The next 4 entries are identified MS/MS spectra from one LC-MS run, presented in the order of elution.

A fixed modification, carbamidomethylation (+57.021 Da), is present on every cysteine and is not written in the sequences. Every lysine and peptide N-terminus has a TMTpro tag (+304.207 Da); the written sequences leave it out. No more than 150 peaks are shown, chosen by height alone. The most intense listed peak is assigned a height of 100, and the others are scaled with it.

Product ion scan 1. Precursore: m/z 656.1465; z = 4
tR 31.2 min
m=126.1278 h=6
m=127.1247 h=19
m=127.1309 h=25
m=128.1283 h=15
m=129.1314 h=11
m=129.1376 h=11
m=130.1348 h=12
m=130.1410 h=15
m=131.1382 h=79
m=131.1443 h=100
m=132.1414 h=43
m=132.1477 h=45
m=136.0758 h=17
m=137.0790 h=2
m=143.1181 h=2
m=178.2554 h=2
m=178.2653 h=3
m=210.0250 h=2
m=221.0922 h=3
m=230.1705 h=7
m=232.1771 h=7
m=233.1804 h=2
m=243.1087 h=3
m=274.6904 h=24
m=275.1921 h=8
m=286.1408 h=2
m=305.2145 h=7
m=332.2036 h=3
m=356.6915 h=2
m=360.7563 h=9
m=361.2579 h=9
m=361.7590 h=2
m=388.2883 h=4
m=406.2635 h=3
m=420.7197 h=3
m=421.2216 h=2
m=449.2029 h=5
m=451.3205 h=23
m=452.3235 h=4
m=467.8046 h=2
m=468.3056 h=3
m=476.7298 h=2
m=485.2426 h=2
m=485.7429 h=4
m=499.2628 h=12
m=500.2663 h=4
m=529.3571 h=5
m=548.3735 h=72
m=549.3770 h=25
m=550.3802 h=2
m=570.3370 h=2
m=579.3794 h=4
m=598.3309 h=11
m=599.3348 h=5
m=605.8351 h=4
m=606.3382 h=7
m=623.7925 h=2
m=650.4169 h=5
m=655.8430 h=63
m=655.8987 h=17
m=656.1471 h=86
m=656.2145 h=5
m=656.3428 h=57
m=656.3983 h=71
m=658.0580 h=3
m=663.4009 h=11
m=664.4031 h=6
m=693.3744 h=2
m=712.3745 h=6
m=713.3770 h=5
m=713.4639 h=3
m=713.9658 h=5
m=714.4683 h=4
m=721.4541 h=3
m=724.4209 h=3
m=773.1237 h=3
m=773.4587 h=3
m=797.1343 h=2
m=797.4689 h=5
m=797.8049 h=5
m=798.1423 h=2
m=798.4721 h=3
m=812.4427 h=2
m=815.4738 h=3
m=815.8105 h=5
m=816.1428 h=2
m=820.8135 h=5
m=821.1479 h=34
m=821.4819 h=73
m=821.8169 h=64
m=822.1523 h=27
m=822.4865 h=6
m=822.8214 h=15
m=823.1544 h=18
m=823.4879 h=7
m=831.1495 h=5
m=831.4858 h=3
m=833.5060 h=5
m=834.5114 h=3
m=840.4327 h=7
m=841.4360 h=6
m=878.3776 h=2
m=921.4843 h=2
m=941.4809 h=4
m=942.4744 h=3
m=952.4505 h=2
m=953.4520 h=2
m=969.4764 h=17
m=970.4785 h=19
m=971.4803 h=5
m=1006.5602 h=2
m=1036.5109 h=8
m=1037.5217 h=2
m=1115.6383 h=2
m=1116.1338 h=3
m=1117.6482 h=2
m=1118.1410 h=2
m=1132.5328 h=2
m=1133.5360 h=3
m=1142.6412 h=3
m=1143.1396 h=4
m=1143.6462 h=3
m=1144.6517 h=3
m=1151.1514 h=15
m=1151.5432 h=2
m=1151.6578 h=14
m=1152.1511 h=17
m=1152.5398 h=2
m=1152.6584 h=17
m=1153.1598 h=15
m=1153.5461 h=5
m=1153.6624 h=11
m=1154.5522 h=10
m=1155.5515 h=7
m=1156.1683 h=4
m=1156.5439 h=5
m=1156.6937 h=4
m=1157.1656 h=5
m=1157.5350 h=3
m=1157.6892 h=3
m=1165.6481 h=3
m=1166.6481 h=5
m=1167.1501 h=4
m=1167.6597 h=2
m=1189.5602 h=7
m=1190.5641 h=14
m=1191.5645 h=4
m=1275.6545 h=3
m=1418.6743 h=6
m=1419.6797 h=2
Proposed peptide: TAESVEDKKAAQK
Estimated probability: 90%
Lower-ranked matches: none
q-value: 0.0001
Species: Mus musculus
What each peak is: 126.1278 reporter, 127.1247 reporter, 127.1309 reporter, 128.1283 reporter, 129.1314 reporter, 129.1376 reporter, 130.1348 reporter, 130.1410 reporter, 131.1382 reporter, 131.1443 reporter, 132.1414 reporter, 132.1477 reporter, 305.2145 whole tag, 406.2635 b1+, 451.3205 y1+, 452.3235 y1+ 13C, 529.3571 y6+++, 579.3794 y2+, 606.3382 b3+, 650.4169 y3+, 656.1471 precursor++++, 656.3983 precursor++++ 13C, 658.0580 b10+++, 693.3744 b4+, 721.4541 y4+, 724.4209 b12+++, 921.4843 b6+, 1036.5109 b7+, 1037.5217 b7+ 13C

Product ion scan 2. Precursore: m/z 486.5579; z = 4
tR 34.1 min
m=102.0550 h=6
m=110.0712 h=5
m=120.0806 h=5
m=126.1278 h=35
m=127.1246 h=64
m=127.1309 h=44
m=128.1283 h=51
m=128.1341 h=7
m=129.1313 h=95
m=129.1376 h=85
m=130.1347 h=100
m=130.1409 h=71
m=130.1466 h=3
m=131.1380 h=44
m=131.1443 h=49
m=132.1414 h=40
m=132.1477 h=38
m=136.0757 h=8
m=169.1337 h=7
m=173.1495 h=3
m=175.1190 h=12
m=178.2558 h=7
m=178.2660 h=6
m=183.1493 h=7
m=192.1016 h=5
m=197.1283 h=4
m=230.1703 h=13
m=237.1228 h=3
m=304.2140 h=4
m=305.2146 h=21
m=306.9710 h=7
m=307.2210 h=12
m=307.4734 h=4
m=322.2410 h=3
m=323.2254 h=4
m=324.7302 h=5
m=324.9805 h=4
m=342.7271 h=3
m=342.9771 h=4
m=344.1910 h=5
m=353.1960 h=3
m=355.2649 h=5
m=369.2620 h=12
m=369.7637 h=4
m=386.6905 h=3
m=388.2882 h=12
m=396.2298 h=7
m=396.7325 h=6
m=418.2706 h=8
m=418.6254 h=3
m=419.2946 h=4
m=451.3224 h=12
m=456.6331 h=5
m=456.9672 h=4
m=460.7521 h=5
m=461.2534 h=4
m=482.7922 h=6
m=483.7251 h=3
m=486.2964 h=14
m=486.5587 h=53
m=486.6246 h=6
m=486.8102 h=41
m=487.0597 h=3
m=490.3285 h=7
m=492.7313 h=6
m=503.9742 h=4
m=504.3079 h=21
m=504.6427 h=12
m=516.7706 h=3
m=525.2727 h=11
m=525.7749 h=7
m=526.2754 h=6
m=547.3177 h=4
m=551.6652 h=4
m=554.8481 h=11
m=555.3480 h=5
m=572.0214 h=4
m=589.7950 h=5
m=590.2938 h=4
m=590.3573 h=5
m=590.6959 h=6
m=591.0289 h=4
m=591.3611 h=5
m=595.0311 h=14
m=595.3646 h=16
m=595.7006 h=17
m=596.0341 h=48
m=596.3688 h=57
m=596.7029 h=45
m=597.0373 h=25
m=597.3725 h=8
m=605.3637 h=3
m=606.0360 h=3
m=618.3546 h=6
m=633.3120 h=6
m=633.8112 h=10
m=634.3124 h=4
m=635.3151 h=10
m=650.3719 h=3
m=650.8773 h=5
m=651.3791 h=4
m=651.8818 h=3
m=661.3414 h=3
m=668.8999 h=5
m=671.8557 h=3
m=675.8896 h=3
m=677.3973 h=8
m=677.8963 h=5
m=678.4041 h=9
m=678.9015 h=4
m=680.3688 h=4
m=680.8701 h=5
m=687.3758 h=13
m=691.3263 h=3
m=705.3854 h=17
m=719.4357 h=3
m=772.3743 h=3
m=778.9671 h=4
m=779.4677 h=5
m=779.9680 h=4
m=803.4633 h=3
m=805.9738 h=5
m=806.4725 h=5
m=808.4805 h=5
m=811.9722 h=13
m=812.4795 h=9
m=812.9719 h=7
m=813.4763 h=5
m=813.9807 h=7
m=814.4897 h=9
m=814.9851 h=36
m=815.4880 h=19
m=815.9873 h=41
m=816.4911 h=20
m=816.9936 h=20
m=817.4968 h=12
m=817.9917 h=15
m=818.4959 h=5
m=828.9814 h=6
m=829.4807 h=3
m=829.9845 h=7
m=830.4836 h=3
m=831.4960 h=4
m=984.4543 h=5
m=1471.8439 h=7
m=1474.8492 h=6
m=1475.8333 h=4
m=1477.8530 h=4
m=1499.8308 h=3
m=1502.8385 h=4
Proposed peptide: KLEEVERK
Estimated probability: 90%
Lower-ranked matches: none
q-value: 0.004
Species: Mus musculus
What each peak is: 102.0550 Imm-E, 126.1278 reporter, 127.1246 reporter, 127.1309 reporter, 128.1283 reporter, 128.1341 reporter, 129.1313 reporter, 129.1376 reporter, 130.1347 reporter, 130.1409 reporter, 130.1466 reporter, 131.1380 reporter, 131.1443 reporter, 132.1414 reporter, 132.1477 reporter, 304.2140 y2++, 305.2146 whole tag, 369.2620 b1++, 369.7637 b1++ 13C, 418.2706 y4++, 451.3224 y1+, 482.7922 y5++, 486.5587 precursor++++, 486.8102 precursor++++ 13C, 487.0597 precursor++++ 13C2, 490.3285 b3++, 547.3177 y6++, 554.8481 b4++, 555.3480 b4++ 13C, 668.8999 b6++, 719.4357 y3-NH3+

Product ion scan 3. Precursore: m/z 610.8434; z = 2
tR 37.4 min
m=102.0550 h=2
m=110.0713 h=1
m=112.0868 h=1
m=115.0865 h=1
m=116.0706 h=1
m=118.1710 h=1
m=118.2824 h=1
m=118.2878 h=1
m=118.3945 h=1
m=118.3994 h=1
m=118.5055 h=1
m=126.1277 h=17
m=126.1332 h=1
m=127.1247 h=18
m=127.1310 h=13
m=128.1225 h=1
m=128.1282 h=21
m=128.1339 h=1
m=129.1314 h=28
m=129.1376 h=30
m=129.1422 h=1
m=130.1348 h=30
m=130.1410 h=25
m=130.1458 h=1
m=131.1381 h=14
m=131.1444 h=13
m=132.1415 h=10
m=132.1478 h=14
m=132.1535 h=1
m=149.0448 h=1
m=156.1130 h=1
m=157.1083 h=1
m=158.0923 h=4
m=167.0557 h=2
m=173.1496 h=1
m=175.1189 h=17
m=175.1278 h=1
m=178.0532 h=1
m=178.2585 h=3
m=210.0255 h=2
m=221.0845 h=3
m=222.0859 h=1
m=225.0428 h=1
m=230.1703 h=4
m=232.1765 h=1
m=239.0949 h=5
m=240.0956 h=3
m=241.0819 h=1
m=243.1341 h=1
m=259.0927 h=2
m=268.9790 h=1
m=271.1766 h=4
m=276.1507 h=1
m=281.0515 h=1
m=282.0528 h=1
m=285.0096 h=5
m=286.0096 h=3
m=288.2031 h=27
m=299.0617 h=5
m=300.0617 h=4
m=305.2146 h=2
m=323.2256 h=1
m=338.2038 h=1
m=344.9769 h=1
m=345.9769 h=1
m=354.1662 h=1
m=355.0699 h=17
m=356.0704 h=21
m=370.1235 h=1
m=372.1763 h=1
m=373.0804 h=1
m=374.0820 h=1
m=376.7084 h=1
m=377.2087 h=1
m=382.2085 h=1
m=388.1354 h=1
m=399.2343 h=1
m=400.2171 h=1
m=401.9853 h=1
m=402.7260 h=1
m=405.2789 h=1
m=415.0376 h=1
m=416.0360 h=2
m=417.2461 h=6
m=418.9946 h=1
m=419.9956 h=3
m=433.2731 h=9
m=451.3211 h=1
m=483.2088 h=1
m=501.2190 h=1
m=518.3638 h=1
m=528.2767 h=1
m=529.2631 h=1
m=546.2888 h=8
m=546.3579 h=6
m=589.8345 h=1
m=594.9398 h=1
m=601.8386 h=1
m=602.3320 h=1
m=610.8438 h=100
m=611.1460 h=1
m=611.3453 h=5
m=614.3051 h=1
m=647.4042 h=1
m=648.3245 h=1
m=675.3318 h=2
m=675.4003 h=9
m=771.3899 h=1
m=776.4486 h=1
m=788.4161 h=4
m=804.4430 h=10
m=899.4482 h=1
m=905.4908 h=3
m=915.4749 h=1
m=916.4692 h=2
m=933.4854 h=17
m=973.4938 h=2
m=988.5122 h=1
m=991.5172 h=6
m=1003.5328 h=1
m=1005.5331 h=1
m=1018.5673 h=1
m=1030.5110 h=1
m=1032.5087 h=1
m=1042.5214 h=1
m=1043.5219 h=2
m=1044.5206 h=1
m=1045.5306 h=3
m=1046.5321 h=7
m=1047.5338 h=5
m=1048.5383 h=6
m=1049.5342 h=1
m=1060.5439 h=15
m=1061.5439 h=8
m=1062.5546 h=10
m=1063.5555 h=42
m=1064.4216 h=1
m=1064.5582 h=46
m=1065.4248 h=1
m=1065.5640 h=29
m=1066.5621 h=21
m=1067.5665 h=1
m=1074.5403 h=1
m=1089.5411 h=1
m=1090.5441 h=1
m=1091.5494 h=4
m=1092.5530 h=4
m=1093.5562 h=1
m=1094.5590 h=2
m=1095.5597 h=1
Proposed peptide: QLEEELR
Estimated probability: 99%
Lower-ranked matches: none
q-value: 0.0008
What each peak is: 102.0550 Imm-E, 112.0868 Imm-R-NH3, 126.1277 reporter, 126.1332 reporter, 127.1247 reporter, 127.1310 reporter, 128.1225 reporter, 128.1282 reporter, 128.1339 reporter, 129.1314 reporter, 129.1376 reporter, 129.1422 reporter, 130.1348 reporter, 130.1410 reporter, 130.1458 reporter, 131.1381 reporter, 131.1444 reporter, 132.1415 reporter, 132.1478 reporter, 132.1535 reporter, 157.1083 y1-H2O+, 158.0923 y1-NH3+, 175.1189 y1+, 271.1766 y2-NH3+, 288.2031 y2+, 305.2146 whole tag, 354.1662 int. LEE-H2O, 370.1235 int. EEE-H2O, 372.1763 int. LEE, 388.1354 int. EEE, 399.2343 y3-H2O+, 400.2171 y3-NH3+, 405.2789 a1+, 417.2461 y3+, 433.2731 b1+, 501.2190 int. LEEE, 518.3638 a2+, 528.2767 y4-H2O+, 529.2631 y4-NH3+, 546.2888 y4+, 546.3579 b2+, 601.8386 precursor-H2O++, 602.3320 precursor-NH3++, 610.8438 precursor++, 611.3453 precursor++ 13C, 647.4042 a3+, 675.3318 y5+, 675.4003 b3+, 771.3899 y6-NH3+, 776.4486 a4+, 788.4161 y6+, 804.4430 b4+, 905.4908 a5+, 915.4749 b5-H2O+, 933.4854 b5+

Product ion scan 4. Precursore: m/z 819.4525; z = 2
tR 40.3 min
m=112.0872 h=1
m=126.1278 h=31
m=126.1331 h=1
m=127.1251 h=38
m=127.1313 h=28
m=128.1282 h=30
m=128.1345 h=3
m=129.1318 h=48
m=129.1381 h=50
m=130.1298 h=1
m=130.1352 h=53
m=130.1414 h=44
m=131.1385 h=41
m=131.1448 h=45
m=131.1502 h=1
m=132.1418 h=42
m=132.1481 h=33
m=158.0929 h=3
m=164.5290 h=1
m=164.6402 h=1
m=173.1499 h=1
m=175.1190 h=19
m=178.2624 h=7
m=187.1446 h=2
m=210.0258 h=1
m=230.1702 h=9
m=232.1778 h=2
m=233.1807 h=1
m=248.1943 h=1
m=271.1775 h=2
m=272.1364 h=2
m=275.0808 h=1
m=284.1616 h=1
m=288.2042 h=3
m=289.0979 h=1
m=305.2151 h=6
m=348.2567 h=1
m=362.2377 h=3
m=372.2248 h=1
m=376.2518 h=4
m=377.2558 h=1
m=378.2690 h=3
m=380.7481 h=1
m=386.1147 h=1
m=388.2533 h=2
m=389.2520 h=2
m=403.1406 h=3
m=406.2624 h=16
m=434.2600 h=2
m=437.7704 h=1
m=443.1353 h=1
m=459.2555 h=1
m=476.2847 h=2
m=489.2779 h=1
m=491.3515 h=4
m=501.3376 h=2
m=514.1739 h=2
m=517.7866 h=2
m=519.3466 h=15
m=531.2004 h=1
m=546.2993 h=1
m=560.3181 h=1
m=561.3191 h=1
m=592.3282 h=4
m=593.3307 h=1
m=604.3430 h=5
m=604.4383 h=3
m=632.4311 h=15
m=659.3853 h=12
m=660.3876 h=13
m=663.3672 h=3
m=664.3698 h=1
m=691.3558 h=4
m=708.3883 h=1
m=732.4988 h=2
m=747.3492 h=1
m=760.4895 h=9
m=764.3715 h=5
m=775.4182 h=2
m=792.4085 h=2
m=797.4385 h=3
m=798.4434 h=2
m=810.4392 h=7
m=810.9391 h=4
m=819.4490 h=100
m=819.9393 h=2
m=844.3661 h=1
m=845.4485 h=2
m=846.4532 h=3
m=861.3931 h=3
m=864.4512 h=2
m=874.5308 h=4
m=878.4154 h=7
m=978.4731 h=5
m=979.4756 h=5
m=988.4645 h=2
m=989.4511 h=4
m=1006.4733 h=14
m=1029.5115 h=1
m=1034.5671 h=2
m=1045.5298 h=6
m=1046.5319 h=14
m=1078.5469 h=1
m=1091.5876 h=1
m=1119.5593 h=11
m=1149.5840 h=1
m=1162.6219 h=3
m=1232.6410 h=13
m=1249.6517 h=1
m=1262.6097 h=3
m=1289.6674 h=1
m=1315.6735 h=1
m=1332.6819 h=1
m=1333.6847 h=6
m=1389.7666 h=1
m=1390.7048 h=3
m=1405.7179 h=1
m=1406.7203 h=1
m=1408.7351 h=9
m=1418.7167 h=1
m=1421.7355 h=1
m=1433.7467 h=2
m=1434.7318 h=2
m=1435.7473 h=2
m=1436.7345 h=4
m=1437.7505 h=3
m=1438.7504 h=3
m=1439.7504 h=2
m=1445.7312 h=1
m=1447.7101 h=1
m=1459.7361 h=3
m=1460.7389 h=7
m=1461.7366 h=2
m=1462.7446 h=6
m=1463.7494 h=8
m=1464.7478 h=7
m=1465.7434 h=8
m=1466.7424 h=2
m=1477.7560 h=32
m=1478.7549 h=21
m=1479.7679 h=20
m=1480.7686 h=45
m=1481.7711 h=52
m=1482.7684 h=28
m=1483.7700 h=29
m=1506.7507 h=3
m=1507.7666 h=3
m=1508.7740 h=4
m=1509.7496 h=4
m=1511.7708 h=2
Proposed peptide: TLIQNCGASTIR
Estimated probability: 99%
Lower-ranked matches: none
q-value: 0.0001
Species: Mus musculus
What each peak is: 112.0872 Imm-R-NH3, 126.1278 reporter, 126.1331 reporter, 127.1251 reporter, 127.1313 reporter, 128.1282 reporter, 128.1345 reporter, 129.1318 reporter, 129.1381 reporter, 130.1298 reporter, 130.1352 reporter, 130.1414 reporter, 131.1385 reporter, 131.1448 reporter, 131.1502 reporter, 132.1418 reporter, 132.1481 reporter, 158.0929 y1-NH3+, 175.1190 y1+, 271.1775 y2-NH3+, 288.2042 y2+, 289.0979 int. CGA, 305.2151 whole tag, 372.2248 y3-NH3+, 378.2690 a1+, 389.2520 y3+, 403.1406 int. QNC, 406.2624 b1+, 459.2555 y4-NH3+, 476.2847 y4+, 491.3515 a2+, 501.3376 b2-H2O+, 519.3466 b2+, 604.3430 y6+, 604.4383 a3+, 632.4311 b3+, 732.4988 a4+, 747.3492 y7-NH3+, 760.4895 b4+, 764.3715 y7+, 810.4392 precursor-H2O++, 810.9391 precursor-H2O++ 13C, 819.4490 precursor++, 861.3931 y8-NH3+, 874.5308 b5+, 878.4154 y8+, 988.4645 y9-H2O+, 989.4511 y9-NH3+, 1006.4733 y9+, 1034.5671 b6+, 1091.5876 b7+, 1119.5593 y10+, 1162.6219 b8+, 1232.6410 y11+, 1249.6517 b9+, 1332.6819 b10-H2O+, 1333.6847 b10-NH3+
Probably mixed in: ATDAEADVASLNR (2+), giving 489.2779 y4+, 560.3181 y5+, 592.3282 b3+, 659.3853 y6+, 663.3672 b4+, 792.4085 b5+, 845.4485 y8+, 978.4731 b7+, 1045.5298 y10+, 1462.7446 b12+

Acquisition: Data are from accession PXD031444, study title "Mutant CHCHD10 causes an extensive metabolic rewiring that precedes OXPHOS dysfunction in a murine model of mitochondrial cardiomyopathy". The sample material stems from Mus musculus. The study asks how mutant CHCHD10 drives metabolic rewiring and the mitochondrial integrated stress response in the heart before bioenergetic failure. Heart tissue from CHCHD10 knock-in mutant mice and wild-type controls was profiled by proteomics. Conditions of this sample: material: heart. enzyme=trypsin. MS/MS on Orbitrap Fusion Lumos, fragmentation by HCD.